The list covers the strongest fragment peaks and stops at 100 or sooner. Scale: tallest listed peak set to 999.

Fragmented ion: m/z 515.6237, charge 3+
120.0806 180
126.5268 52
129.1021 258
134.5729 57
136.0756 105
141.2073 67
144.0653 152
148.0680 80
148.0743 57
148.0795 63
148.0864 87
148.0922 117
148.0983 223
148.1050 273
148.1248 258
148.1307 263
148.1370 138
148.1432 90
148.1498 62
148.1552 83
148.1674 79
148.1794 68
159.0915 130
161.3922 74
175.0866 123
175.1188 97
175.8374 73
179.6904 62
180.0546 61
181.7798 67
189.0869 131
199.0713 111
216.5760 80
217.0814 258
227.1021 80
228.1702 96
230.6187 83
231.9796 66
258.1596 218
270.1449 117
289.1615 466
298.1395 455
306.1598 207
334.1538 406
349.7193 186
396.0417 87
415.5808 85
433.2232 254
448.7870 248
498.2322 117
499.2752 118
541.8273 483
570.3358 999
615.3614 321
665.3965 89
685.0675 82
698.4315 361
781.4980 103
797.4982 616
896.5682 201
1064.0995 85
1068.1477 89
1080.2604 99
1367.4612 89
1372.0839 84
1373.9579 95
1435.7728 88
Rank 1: DTVFWVVKPQIGR, 99%
Elemental formula: C73H113N19O18; Error: -1.2 ppm; Intensity explained: 51%; Cleavages seen: 8 of 12; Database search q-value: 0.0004; Species: Escherichia coli; Neutral mass: 1543.849 Da
Fragment assignments:
570.34,y5
797.50,y7
541.83,y9^2+
298.14,b3-18
334.15,internal-FW
698.43,y6
615.36,y10^2+
217.08,b2
433.22,internal-VFW
448.79,y8^2+
306.16,internal-FW-28
896.57,y8
349.72,y6^2+
120.08,immonium F
189.09,a2
159.09,immonium W
199.07,b2-18
175.12,y1
228.17,internal-VK

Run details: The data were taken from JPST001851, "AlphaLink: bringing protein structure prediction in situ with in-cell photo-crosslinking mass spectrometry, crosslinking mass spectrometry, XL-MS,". Taxonomy: Escherichia coli. Photo-leucine labelled E. coli UV-crosslinked in cells; membrane enrichment, SDS-PAGE in-gel trypsin digestion, SCX then SEC fractionation; C18 nanoLC on Orbitrap Fusion Lumos, DDA, decision-tree HCD, Orbitrap MS2. Recorded for this sample: run type: fraction series; strain: K12; material: cells; treatment: photo-leucine labelling and in-cell UV crosslinking; dose: 0.75 mM photo-leucine; time: 22 h growth; medium: M9 minimal medium with 0.2% glucose; extract: membrane fraction, crosslinked peptides enriched by SCX and SEC; fraction: SCX20_SEC10. For digestion, trypsin was used. Mass spectrometer: Orbitrap Fusion Lumos.